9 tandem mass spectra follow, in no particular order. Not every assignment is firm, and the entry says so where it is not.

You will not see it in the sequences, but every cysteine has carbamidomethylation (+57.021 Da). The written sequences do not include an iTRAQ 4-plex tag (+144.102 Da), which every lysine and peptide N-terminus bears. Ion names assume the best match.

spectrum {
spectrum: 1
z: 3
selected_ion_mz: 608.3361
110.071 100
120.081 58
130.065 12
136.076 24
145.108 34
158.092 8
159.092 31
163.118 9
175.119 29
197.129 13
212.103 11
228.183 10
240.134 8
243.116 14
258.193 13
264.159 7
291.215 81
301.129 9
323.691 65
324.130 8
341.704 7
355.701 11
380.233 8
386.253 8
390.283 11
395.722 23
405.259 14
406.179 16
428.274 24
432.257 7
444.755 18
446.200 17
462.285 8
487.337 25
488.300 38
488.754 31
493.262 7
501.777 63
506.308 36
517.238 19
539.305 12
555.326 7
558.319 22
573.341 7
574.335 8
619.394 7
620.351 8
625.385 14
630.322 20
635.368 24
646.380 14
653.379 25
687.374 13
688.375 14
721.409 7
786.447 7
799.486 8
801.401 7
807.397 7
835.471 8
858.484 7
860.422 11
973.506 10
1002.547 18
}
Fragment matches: 175.119 -> y1 +R, 380.233 -> b4²⁺, 444.755 -> b5²⁺ +E, 1002.547 -> b6 +N, 501.777 -> b6²⁺, 558.319 -> b7²⁺ +L, 158.092 -> y1-NH3, 493.262 -> b6-NH3²⁺, 120.081 -> immonium F, 159.092 -> immonium W, 145.108 -> tag ion
ID: VEKNENLQAWFR selected as M+1
Certainty: uncertain
Could also be: none

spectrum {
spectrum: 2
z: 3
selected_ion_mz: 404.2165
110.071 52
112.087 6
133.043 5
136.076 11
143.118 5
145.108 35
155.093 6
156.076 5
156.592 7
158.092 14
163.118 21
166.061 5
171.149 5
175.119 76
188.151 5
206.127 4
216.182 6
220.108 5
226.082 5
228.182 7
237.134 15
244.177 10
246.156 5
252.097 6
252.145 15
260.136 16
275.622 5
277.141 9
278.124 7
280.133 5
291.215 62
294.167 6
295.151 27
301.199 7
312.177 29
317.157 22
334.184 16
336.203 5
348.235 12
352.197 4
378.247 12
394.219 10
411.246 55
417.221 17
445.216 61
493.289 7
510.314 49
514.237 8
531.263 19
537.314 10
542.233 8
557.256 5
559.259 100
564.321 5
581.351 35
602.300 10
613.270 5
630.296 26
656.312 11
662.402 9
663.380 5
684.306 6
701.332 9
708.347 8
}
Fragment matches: 175.119 -> y1 +R, 312.177 -> y2 +H, 156.592 -> y2²⁺, 411.246 -> y3 +V, 206.127 -> y3²⁺, 510.314 -> y4 +V, 581.351 -> y5 +A, 260.136 -> b1 +N(deam), 317.157 -> b2 +G, 445.216 -> b3 +Q, 559.259 -> b4 +N, 630.296 -> b5 +A, 701.332 -> b6 +A, 158.092 -> y1-NH3, 294.167 -> y2-H2O, 295.151 -> y2-NH3, 394.219 -> y3-NH3, 493.289 -> y4-NH3, 564.321 -> y5-NH3, 542.233 -> b4-NH3, 613.270 -> b5-NH3, 684.306 -> b6-NH3, 417.221 -> a3, 531.263 -> a4, 602.300 -> a5, 237.134 -> int(VH), 336.203 -> int(VVH), 110.071 -> immonium H, 112.087 -> immonium R-NH3, 145.108 -> tag ion
ID: N(deam)GQNAAVVHR
Certainty: secure
Could also be: none

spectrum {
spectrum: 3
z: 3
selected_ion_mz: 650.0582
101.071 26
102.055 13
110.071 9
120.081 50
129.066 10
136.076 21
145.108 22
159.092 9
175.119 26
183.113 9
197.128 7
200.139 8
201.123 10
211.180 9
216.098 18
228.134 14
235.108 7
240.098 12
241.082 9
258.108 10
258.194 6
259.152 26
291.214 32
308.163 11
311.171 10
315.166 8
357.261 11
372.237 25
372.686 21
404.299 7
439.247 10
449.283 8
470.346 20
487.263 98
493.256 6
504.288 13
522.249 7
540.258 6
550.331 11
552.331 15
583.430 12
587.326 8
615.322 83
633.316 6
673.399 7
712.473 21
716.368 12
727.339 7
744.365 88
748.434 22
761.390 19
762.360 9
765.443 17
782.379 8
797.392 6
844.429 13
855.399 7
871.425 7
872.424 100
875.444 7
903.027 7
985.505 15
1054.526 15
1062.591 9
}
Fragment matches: 291.214 -> y1 +K, 449.283 -> y3 +GT, 550.331 -> y4 +T, 748.434 -> y6 +PT, 258.194 -> b1 +L, 357.261 -> b2 +V, 470.346 -> b3 +L, 583.430 -> b4 +L, 712.473 -> b5 +E, 102.055 -> immonium E, 120.081 -> immonium F, 145.108 -> tag ion
ID: LVLLELN(deam)FLPTTGTK
Certainty: probable
Could also be: none

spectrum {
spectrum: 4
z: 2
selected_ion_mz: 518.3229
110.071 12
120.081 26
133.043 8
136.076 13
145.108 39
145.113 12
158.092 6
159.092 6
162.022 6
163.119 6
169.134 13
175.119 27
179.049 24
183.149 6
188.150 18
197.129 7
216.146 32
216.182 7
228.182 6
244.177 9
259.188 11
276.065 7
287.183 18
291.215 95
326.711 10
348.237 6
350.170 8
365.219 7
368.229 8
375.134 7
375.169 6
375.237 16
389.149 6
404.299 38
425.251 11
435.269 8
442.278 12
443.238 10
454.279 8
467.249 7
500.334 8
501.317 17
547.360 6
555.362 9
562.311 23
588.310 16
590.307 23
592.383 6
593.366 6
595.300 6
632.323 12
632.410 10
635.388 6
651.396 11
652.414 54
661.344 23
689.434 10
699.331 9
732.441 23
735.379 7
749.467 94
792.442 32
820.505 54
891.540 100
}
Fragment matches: 175.119 -> y1 +R, 442.278 -> y4 +GPL, 555.362 -> y5 +L, 652.414 -> y6 +P, 326.711 -> y6²⁺, 749.467 -> y7 +P, 375.237 -> y7²⁺, 820.505 -> y8 +A, 216.146 -> b1 +A, 287.183 -> b2 +A, 651.396 -> b6, 158.092 -> y1-NH3, 368.229 -> y3-NH3, 425.251 -> y4-NH3, 635.388 -> y6-NH3, 732.441 -> y7-NH3, 188.150 -> a1, 259.188 -> a2, 365.219 -> int(PPLG), 145.108 -> tag ion
ID: AAPPLGPLR
Certainty: secure
Could also be: none

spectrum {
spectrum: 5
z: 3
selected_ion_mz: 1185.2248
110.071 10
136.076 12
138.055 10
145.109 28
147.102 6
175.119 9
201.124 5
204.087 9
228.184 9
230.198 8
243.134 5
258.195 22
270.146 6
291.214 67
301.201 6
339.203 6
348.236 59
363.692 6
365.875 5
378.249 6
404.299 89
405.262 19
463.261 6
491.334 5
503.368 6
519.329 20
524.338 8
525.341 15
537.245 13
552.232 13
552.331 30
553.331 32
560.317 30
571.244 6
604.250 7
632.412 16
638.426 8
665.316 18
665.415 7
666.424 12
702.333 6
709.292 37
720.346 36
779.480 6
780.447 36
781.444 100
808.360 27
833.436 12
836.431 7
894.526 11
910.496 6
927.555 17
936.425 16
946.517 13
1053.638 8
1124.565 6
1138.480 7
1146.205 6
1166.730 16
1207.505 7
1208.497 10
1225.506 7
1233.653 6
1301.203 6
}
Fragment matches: 291.214 -> y1 +K, 348.236 -> y2 +G, 463.261 -> y3 +D, 560.317 -> y4 +P, 720.346 -> y5 +C, 833.436 -> y6 +I, 946.517 -> y7 +L, 1233.653 -> y10 +TSV, 537.245 -> b3 +NYD, 709.292 -> b5 +GD, 808.360 -> b6 +V, 936.425 -> b7 +Q, 1138.480 -> b9 +SD, 1225.506 -> b10 +S, 702.333 -> y5-H2O, 1207.505 -> b10-H2O, 1208.497 -> b10-NH3, 136.076 -> immonium Y, 145.109 -> tag ion
ID: NYDGDVQSDSVAQGYGSLGMMTSVLICPDGK selected as M+1
Certainty: probable
Could also be: none

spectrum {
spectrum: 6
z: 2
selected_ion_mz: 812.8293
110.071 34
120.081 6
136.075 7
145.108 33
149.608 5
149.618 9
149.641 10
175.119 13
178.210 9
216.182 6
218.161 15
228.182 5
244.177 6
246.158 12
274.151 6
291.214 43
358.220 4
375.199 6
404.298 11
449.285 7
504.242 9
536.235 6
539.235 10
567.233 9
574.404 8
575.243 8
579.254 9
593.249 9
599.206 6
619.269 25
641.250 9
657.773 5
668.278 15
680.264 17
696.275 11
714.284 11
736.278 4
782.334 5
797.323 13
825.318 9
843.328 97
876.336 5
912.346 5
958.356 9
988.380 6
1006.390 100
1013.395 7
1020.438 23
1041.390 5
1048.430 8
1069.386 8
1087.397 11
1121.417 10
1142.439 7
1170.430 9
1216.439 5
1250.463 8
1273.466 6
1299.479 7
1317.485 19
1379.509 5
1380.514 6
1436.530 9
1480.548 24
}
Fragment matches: no ion series assigned
ID: unassigned

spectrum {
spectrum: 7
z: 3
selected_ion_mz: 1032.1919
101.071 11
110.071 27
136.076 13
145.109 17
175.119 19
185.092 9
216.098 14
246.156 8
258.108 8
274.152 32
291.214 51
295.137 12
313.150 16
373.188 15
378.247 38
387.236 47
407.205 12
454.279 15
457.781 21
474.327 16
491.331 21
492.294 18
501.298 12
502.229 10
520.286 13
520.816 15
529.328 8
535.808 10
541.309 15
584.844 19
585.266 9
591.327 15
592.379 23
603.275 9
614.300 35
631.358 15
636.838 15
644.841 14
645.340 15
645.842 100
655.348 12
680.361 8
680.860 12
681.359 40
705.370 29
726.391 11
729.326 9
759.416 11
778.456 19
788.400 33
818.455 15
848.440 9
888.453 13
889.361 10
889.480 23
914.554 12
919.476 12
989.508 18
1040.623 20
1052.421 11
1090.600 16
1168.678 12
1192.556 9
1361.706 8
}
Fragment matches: 291.214 -> y1 +K, 378.247 -> y2 +S, 491.331 -> y3 +L, 592.379 -> y4 +T, 778.456 -> y5 +W, 1090.600 -> y8 +PSQ, 274.152 -> b1 +E, 387.236 -> b2 +I, 631.358 -> b4 +PF, 759.416 -> b5 +Q, 888.453 -> b6 +E, 989.508 -> b7 +T, 644.841 -> y10-H2O²⁺, 246.156 -> a1, 313.150 -> int(PSQ), 373.188 -> int(PFQ), 502.229 -> int(PFQE), 603.275 -> int(PFQET), 101.071 -> immonium Q, 145.109 -> tag ion, 645.340 -> y10-H2O²⁺ isotope
ID: EIPFQETPSQGTLSQESPSQWTLSK selected as M+1
Certainty: probable
Could also be: none

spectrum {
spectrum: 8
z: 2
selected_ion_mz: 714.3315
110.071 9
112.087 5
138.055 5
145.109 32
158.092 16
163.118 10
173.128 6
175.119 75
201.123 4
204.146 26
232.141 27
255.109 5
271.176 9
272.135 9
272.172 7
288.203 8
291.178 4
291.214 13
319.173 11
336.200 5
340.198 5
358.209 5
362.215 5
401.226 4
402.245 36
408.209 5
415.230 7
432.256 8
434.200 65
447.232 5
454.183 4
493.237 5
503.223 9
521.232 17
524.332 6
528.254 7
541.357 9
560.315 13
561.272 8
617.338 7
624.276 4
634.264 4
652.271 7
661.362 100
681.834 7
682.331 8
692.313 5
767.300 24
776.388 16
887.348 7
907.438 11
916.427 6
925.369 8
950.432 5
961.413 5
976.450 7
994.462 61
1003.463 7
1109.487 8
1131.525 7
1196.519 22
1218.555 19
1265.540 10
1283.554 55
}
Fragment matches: 175.119 -> y1 +R, 288.203 -> y2 +I, 432.256 -> y4 +GS, 560.315 -> y6 +GA, 661.362 -> y7 +T, 776.388 -> y8 +D, 907.438 -> y9 +M, 994.462 -> y10 +S, 1109.487 -> y11 +D, 1196.519 -> y12 +S, 232.141 -> b1 +S, 319.173 -> b2 +S, 434.200 -> b3 +D, 521.232 -> b4 +S, 652.271 -> b5 +M, 767.300 -> b6 +D, 925.369 -> b8 +TG, 158.092 -> y1-NH3, 271.176 -> y2-NH3, 358.209 -> y3-NH3, 415.230 -> y4-NH3, 976.450 -> y10-H2O, 503.223 -> b4-H2O, 634.264 -> b5-H2O, 204.146 -> a1, 291.178 -> a2, 493.237 -> a4, 624.276 -> a5, 173.128 -> int(SI-CO), 201.123 -> int(SI), 112.087 -> immonium R-NH3, 145.109 -> tag ion
ID: SSDSMDTGAGSIR
Certainty: secure
Could also be: none

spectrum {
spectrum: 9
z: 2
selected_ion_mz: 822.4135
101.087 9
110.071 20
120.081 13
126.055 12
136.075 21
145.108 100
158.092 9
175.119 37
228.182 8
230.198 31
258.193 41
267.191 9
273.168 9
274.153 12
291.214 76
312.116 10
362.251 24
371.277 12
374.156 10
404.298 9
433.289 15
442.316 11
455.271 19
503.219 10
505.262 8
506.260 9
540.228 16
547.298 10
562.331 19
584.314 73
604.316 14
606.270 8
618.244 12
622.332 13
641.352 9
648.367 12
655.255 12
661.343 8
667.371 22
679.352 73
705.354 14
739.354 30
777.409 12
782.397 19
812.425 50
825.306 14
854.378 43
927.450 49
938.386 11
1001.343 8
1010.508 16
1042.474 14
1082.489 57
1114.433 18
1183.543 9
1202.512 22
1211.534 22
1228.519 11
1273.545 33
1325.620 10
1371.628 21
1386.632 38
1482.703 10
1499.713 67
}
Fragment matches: 291.214 -> y1 +K, 362.251 -> y2 +A, 433.289 -> y3 +A, 562.331 -> y4 +E, 812.425 -> y6 +LD(na), 927.450 -> y7 +D, 1042.474 -> y8 +D, 1202.512 -> y9 +C, 1273.545 -> y10 +A, 1386.632 -> y11 +L, 258.193 -> b1 +I, 371.277 -> b2 +L, 442.316 -> b3 +A, 1082.489 -> b8, 1211.534 -> b9 +E, 230.198 -> a1, 1183.543 -> a9, 145.108 -> tag ion
ID: ILACDDLDEAAK, carrying a sodium ion in place of a proton (+21.982 Da) at an undetermined site
Certainty: probable
Could also be: none

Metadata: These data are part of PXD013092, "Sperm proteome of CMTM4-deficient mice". Origin (species): Mus musculus. Recorded for this sample: material: sperm; itraq mix: Cmtm4 knockout and wild type. The proteins had been digested by trypsin. Mass spectrometer: Q Exactive.